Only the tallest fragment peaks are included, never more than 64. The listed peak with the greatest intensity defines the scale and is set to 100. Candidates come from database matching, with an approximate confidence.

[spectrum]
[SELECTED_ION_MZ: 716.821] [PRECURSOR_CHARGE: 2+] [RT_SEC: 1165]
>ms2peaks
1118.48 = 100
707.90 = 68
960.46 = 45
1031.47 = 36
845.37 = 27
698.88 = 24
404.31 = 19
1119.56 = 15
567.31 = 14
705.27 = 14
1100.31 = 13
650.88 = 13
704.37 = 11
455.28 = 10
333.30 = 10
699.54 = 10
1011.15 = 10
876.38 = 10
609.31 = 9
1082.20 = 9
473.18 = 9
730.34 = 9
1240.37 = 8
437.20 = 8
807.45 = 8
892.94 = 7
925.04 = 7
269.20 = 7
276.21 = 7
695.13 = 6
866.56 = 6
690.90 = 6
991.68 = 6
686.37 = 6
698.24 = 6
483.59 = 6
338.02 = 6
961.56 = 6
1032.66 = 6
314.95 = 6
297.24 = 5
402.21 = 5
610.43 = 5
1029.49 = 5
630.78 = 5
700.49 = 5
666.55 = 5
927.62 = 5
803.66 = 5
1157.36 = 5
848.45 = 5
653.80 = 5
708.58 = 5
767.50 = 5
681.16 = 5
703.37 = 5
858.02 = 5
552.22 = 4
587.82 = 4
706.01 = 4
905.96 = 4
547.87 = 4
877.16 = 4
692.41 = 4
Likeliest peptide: GGTVSADDYYAGTR [firm]
PTMs: none | Formula: C60H89N17O24 | Intensity explained: 60% | Bonds covered: 10 of 13 | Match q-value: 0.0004 | Measured neutral mass: 1431.627 Da | Order taken from the database: G1-T3, T13-R14
Ion assignments: y2 276.21, b4-H2O 297.24, y3 333.30, b5 402.21, y4 404.31, b6-H2O 455.28, b6 473.18, y5 567.31, y11²⁺ 609.31, y12-H2O²⁺ 650.88, b8 703.37, p-H2O²⁺ 707.90, y6 730.34, y7 845.37, b9-H2O 848.45, y8 960.46, y8 iso1 961.56, b10 1029.49, y9 1031.47, y9 iso1 1032.66, y10 1118.48, y10 iso1 1119.56, b12 1157.36

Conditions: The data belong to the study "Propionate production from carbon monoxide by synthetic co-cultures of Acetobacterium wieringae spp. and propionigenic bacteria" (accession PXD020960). Species in the dataset: Acetobacterium wieringae and Anaerotignum neopropionicum DSM 3847. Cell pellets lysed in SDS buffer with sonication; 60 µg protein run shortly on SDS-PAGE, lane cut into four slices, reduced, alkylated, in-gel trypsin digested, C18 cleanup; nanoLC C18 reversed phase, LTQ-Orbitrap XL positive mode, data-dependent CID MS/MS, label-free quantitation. Recorded for this sample: strain: Acetobacterium wieringae strain JM + Anaerotignum neopropionicum DSM 3847; material: cell pellet; treatment: carbon monoxide with 20 mM acetate; medium: basal medium with 1 mM formate, 0.1 g/L yeast extract, 20 mM acetate, CO/N2/CO2 (50:30:20) headspace; time: day 15; extract: SDS lysate, in-gel trypsin digest; fraction: gel slice 2. The peptides result from digestion with trypsin. These are CID spectra. The fragment scans are low resolution (about ±0.5 m/z).